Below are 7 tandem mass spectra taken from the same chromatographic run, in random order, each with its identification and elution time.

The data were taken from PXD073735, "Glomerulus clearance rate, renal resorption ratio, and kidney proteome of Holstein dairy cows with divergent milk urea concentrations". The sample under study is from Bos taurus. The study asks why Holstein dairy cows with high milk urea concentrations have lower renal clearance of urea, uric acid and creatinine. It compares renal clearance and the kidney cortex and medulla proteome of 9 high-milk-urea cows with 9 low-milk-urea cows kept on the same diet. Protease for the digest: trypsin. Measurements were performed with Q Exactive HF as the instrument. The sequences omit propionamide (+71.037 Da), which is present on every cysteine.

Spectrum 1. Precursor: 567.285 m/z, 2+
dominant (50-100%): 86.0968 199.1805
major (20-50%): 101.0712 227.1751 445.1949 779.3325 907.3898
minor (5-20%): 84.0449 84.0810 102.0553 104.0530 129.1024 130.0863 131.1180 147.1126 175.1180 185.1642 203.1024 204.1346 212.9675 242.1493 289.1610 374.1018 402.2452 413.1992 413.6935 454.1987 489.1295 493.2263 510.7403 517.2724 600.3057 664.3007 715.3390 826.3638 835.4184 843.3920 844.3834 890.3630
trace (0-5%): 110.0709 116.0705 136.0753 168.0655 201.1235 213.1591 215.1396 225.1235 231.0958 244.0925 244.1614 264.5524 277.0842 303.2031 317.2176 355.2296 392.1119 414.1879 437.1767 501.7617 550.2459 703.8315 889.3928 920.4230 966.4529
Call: LLQDM[Oxidation]DINR
Conf.: firm
Matched peaks:
- 84.0449: Q-NH3 immonium
- 86.0968: L/I immonium
- 101.0712: Q immonium
- 104.0530: M immonium
- 175.1180: y1
- 199.1805: a2
- 227.1751: b2
- 242.1493: internal LQ
- 244.0925: internal QD
- 289.1610: y2
- 355.2296: b3
- 402.2452: y3
- 445.1949: y7-H2O++
- 454.1987: y7++
- 510.7403: y8++
- 517.2724: y4
- 600.3057: y5-CH4SO
- 664.3007: y5
- 715.3390: y6-CH4SO
- 779.3325: y6
- 843.3920: y7-CH4SO
- 890.3630: y7-NH3
- 907.3898: y7
Eluted at 35.0 min

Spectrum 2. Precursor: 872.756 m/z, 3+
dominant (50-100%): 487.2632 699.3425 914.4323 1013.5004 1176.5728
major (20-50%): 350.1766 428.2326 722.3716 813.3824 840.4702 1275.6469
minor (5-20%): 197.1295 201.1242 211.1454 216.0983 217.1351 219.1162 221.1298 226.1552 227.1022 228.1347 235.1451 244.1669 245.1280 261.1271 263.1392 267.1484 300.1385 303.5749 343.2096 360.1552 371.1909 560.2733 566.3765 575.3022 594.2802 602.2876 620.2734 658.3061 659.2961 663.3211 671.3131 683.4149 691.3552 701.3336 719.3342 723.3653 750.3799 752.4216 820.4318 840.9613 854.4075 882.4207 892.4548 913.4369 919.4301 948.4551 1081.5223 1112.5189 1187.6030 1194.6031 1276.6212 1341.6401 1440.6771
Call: FFKPAMPFDLM[Oxidation]VYVTNPDGSPAR
Conf.: firm
Matched peaks:
- 201.1242: internal VT
- 216.0983: internal TN
- 217.1351: internal PF-CO
- 226.1552: internal KP
- 235.1451: internal VY-CO
- 245.1280: internal PF
- 261.1271: internal LM[Oxidation]
- 263.1392: internal VY
- 267.1484: a2
- 300.1385: internal PAM
- 343.2096: y3
- 350.1766: y7++
- 360.1552: internal PFD
- 428.2326: internal KPAM
- 487.2632: y5
- 602.2876: y6
- 620.2734: internal PFDLM[Oxidation]
- 671.3131: b11++
- 699.3425: y7
- 722.3716: b6
- 813.3824: y8
- 914.4323: y9
- 1013.5004: y10
- 1081.5223: b9
- 1176.5728: y11
- 1194.6031: b10
- 1275.6469: y12
- 1341.6401: b11
Eluted at 87.1 min

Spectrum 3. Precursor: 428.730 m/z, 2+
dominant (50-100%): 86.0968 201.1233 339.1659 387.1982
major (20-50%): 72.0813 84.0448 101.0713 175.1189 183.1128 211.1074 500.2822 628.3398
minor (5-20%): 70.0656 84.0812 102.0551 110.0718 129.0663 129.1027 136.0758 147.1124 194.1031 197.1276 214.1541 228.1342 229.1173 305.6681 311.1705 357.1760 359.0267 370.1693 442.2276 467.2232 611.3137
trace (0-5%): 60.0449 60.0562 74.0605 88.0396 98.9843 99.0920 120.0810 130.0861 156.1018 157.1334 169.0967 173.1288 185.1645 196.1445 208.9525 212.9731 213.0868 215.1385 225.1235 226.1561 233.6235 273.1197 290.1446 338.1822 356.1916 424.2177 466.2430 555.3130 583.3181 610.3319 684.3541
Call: EVQLPDR
Conf.: firm
Matched peaks:
- 70.0656: P immonium
- 72.0813: V immonium
- 84.0448: E-H2O immonium
- 86.0968: L/I immonium
- 88.0396: D immonium
- 101.0713: Q immonium
- 102.0551: a1
- 175.1189: y1
- 201.1233: a2
- 211.1074: b2-H2O
- 213.0868: internal PD
- 228.1342: internal VQ
- 229.1173: b2
- 273.1197: y2-NH3
- 290.1446: y2
- 305.6681: y5-H2O++
- 339.1659: b3-H2O
- 357.1760: b3
- 370.1693: y3-NH3
- 387.1982: y3
- 500.2822: y4
- 610.3319: y5-H2O
- 611.3137: y5-NH3
- 628.3398: y5
Eluted at 33.0 min

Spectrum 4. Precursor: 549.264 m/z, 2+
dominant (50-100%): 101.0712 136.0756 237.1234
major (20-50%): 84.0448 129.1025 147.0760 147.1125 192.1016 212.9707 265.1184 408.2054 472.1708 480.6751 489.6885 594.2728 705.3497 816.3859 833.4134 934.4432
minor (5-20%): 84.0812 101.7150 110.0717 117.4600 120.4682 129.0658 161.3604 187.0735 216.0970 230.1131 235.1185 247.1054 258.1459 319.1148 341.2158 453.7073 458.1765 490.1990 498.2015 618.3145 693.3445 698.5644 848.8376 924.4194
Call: YTQSSQQQK
Conf.: firm
Matched peaks:
- 84.0448: Q-NH3 immonium
- 84.0812: K-NH3 immonium
- 101.0712: Q immonium
- 129.1025: y1-H2O
- 136.0756: Y immonium
- 147.1125: y1
- 216.0970: internal QS
- 230.1131: internal TQ
- 237.1234: a2
- 247.1054: b2-H2O
- 258.1459: y2-NH3
- 265.1184: b2
- 408.2054: y7-H2O++
- 618.3145: y5
- 705.3497: y6
- 816.3859: y7-NH3
- 833.4134: y7
- 934.4432: y8
Eluted at 7.8 min

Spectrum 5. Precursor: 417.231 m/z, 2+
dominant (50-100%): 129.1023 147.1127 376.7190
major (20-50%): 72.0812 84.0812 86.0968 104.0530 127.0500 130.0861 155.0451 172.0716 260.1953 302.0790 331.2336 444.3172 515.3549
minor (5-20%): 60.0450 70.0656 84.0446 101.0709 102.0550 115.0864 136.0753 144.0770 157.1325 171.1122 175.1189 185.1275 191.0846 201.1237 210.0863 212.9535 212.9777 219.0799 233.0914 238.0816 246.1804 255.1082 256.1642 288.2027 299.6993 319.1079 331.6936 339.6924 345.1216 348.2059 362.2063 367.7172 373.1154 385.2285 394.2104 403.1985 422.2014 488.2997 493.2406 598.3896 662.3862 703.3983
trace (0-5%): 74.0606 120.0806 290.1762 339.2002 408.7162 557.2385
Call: GNM[Oxidation]ALAIK
Conf.: firm
Matched peaks:
- 84.0812: K-NH3 immonium
- 86.0968: L/I immonium
- 104.0530: M immonium
- 129.1023: y1-H2O
- 130.0861: y1-NH3
- 144.0770: a2
- 147.1127: y1
- 155.0451: b2-NH3
- 157.1325: internal AL-CO
- 172.0716: b2
- 185.1275: internal AL
- 191.0846: internal M[Oxidation]A-CO
- 219.0799: internal M[Oxidation]A
- 255.1082: b3-CH4SO
- 256.1642: internal ALA
- 260.1953: y2
- 302.0790: b3-NH3
- 319.1079: b3
- 331.2336: y3
- 373.1154: b4-NH3
- 385.2285: p-CH4SO++
- 403.1985: internal M[Oxidation]ALA
- 408.7162: p-NH3++
- 444.3172: y4
- 515.3549: y5
- 557.2385: b6-NH3
- 598.3896: y6-CH4SO
- 662.3862: y6
Eluted at 29.2 min

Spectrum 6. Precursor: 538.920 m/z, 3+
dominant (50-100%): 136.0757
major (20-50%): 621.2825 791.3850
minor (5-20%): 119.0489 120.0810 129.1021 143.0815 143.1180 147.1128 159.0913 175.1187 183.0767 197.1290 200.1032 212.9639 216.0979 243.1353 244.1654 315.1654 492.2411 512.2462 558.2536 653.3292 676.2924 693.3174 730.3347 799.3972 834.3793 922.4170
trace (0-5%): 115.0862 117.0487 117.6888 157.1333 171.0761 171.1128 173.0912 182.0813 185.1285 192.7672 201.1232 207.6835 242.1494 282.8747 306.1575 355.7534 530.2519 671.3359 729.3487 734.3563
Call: SQVTNYMGIEWMR
Conf.: firm
Matched peaks:
- 136.0757: Y immonium
- 143.1180: internal GI-CO
- 159.0913: W immonium
- 171.1128: internal GI
- 175.1187: y1
- 201.1232: internal VT
- 216.0979: b2
- 243.1353: internal IE
- 306.1575: y2
- 315.1654: b3
- 492.2411: y3
- 512.2462: b5-H2O
- 530.2519: b5
- 621.2825: y4
- 676.2924: b6-NH3
- 693.3174: b6
- 734.3563: y5
- 791.3850: y6
- 922.4170: y7
Eluted at 78.1 min

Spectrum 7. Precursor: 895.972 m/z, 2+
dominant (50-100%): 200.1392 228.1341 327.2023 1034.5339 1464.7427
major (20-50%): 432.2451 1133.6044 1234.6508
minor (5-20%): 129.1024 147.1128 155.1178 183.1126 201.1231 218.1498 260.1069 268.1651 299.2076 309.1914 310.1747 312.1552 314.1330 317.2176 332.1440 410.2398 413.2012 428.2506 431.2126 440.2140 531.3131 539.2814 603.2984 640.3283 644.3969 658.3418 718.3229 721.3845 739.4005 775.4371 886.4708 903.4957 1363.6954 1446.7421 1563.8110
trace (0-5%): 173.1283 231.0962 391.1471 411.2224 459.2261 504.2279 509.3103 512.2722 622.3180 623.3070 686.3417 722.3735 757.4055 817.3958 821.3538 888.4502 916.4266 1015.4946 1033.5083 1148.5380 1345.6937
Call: NLVTETVMQMLVDVAK
Conf.: firm
Matched peaks:
- 129.1024: y1-H2O
- 147.1128: y1
- 200.1392: a2
- 201.1231: y2-NH3
- 218.1498: y2
- 228.1341: b2
- 231.0962: internal TE
- 260.1069: internal MQ
- 299.2076: a3
- 309.1914: b3-H2O
- 310.1747: b3-NH3
- 314.1330: internal TET-H2O
- 317.2176: y3
- 327.2023: b3
- 332.1440: internal TET
- 391.1471: internal MQM
- 410.2398: b4-H2O
- 411.2224: b4-NH3
- 428.2506: b4
- 431.2126: internal VTET
- 432.2451: y4
- 459.2261: internal MLVD
- 504.2279: internal MQML
- 531.3131: y5
- 539.2814: b5-H2O
- 640.3283: b6-H2O
- 644.3969: y6
- 658.3418: b6
- 739.4005: b7-H2O
- 757.4055: b7
- 775.4371: y7
- 886.4708: y8-NH3
- 888.4502: b8
- 903.4957: y8
- 1034.5339: y9
- 1133.6044: y10
- 1234.6508: y11
- 1345.6937: y12-H2O
- 1363.6954: y12
- 1446.7421: y13-H2O
- 1464.7427: y13
- 1563.8110: y14
Eluted at 91.3 min